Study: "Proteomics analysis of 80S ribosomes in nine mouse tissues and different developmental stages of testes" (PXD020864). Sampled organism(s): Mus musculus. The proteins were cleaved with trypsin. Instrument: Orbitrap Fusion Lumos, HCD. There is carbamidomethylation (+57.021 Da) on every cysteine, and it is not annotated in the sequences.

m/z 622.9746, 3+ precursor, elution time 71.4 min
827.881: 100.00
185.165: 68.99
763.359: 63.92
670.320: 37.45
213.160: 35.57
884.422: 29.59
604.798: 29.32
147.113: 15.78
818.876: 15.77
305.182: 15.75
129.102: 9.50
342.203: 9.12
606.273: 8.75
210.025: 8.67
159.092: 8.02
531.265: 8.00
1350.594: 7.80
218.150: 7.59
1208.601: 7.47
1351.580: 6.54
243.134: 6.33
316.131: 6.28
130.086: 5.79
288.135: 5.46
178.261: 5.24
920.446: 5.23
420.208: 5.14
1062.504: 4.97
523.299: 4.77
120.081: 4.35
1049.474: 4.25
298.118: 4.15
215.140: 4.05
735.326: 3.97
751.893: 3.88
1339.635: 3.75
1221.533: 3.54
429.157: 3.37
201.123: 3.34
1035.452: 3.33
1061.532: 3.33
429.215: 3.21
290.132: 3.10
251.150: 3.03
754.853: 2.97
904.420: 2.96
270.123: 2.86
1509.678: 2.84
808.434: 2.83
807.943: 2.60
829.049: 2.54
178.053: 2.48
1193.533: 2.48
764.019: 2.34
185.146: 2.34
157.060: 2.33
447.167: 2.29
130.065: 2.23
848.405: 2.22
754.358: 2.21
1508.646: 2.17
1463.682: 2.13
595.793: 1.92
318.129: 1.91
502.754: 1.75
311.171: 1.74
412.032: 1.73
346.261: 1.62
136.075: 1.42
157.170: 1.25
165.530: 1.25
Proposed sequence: VLEWMFGRIEGEDSAK [0.99]
Theoretical neutral mass: 1865.8982 Da | Error: +2.0 ppm | Source protein: Phosphoenolpyruvate carboxykinase, cytosolic [GTP] (Pck1, Q9Z2V4) | Location: 536-551
Fragment matches: 147.113 [y1], 218.150 [y2], 305.182 [y3], 420.208 [y4], 606.273 [y6], 848.405 [y8], 502.754 [y9++], 1061.532 [y10], 531.265 [y10++], 1208.601 [y11], 604.798 [y11++], 1339.635 [y12], 670.320 [y12++], 763.359 [y13++], 827.881 [y14++], 884.422 [y15++], 213.160 [b2], 342.203 [b3], 129.102 [y1-H2O], 130.086 [y1-NH3], 201.123 [y2-NH3], 595.793 [y11-H2O++], 754.358 [y13-H2O++], 754.853 [y13-NH3++], 818.876 [y14-H2O++], 185.165 [a2], 215.140 [int LE-CO], 243.134 [int LE], 288.135 [int EW-CO], 290.132 [int WM-CO], 298.118 [int EW-H2O], 316.131 [int EW], 318.129 [int WM], 429.157 [int EWM-H2O], 429.215 [int LEW], 447.167 [int EWM], 120.081 [immonium F], 159.092 [immonium W]